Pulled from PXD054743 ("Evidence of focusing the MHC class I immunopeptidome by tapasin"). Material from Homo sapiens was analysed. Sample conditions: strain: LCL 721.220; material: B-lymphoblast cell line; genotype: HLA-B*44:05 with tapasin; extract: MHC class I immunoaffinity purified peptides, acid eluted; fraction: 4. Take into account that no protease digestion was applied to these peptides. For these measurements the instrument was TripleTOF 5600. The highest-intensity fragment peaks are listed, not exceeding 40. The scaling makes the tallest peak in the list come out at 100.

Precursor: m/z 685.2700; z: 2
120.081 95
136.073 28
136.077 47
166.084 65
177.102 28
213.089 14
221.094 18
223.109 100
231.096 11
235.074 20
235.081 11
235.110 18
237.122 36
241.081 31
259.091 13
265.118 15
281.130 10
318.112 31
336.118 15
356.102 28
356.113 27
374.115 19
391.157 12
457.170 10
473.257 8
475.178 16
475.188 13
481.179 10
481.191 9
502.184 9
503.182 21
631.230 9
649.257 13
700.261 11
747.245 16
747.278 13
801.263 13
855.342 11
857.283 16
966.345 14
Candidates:
#1 EEDFQSM[Oxidation]TYGF	secure
Modifications: oxidation on M7
Formula: C60H80N12O23S
Calculated mass: 1368.5180 Da
Cleavages seen: 5 of 10
Taxon: Homo sapiens
Peak assignments:
- imm. F, 120.081
- imm. Y, 136.077
- y1, 166.084
- y2, 223.109
- a2, 231.096
- int(SM[Oxidation]), 235.074
- int(TY-28), 237.122
- b2-18, 241.081
- b2, 259.091
- int(TY), 265.118
- int(SM[Oxidation]T-18), 318.112
- int(SM[Oxidation]T), 336.118
- b3-18, 356.113
- b3, 374.115
- int(DFQ), 391.157
- b4-18, 503.182
- b5-18, 631.230
- b5, 649.257
- b8-18, 966.345